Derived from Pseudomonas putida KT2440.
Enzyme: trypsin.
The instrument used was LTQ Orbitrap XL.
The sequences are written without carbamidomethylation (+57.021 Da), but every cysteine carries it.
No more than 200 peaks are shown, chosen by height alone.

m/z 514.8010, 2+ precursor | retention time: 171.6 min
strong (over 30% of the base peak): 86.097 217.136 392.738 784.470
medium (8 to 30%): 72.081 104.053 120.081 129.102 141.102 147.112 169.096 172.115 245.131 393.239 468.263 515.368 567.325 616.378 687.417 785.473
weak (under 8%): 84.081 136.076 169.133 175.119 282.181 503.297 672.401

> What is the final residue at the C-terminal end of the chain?
Residue: lysine (K).

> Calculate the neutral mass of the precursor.
1027.587 Da; that is (m/z − 1.00728) times 2.

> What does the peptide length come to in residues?
9 residues.

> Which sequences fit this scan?
MLPALWVAK, probability 99%

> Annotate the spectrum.
147.112 y1; 503.297 y4; 616.378 y5; 687.417 y6; 784.470 y7; 392.738 y7^2; 245.131 b2; 129.102 y1-18; 217.136 a2; 141.102 PA-28 internal; 169.096 PA internal; 282.181 LPA internal; 468.263 PALW internal; 567.325 PALWV internal; 72.081 immonium V; 84.081 immonium K-17; 86.097 immonium L/I; 104.053 immonium M; 393.239 y7^2 iso1; 785.473 y7 iso1